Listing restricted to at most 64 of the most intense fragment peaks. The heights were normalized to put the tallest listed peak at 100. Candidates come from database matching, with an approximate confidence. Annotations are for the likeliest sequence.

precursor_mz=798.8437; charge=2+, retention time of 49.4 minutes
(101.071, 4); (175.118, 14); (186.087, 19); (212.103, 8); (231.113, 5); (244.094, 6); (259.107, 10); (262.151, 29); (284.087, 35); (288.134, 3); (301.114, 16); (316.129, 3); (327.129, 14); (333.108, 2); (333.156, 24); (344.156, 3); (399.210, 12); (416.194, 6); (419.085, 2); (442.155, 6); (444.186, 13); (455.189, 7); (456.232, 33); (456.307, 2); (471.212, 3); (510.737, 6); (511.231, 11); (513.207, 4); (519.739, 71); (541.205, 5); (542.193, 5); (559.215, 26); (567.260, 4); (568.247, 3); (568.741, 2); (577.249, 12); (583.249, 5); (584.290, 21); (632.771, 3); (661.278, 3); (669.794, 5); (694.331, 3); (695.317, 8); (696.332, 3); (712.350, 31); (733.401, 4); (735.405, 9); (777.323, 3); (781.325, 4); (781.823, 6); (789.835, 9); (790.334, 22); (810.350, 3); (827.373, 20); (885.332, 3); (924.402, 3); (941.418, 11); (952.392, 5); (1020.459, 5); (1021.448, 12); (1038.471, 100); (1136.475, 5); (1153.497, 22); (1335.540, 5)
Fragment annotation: 101.07 is imm. Q; 175.12 is y1; 186.09 is internal-GQ; 212.10 is internal-PN; 231.11 is a2; 244.09 is internal-QD; 259.11 is b2; 262.15 is y2; 288.13 is a3; 301.11 is internal-GQD; 316.13 is b3; 327.13 is internal-DPN; 333.16 is internal-FGQ; 399.21 is y3; 416.19 is a4; 442.16 is internal-DPND; 444.19 is b4; 455.19 is internal-QDPN; 456.23 is y4; 471.21 is y8(2+); 510.74 is y9-H2O(2+); 511.23 is y9-NH3(2+); 519.74 is y9(2+); 541.21 is b5-H2O; 542.19 is b5-NH3; 559.22 is b5; 567.26 is y5-NH3; 568.25 is y10-H2O(2+); 568.74 is y10-NH3(2+); 577.25 is y10(2+); 583.25 is internal-PNDQQ; 584.29 is y5; 632.77 is y11-NH3(2+); 661.28 is y12-NH3(2+); 669.79 is y12(2+); 694.33 is y6-H2O; 695.32 is y6-NH3; 712.35 is y6; 789.84 is precursor-H2O(2+); 790.33 is precursor-NH3(2+); 810.35 is y7-NH3; 827.37 is y7; 885.33 is b8; 924.40 is y8-NH3; 941.42 is y8; 1020.46 is y9-H2O; 1021.45 is y9-NH3; 1038.47 is y9; 1136.48 is y10-NH3; 1153.50 is y10; 1335.54 is b12
Assignment: (-17.03)-QFGQDPNDQQGHSR
Match probability: 99%
Not ruled out: -
PTMs: cyclisation to pyroglutamate on the N-terminus
Theoretical neutral mass: 1595.6713 Da
Explained intensity: 89%
Bond coverage: 12 of 13
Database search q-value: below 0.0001

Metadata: For digestion, trypsin was used. MS instrument: Orbitrap Exploris 480 | fragmentation: HCD.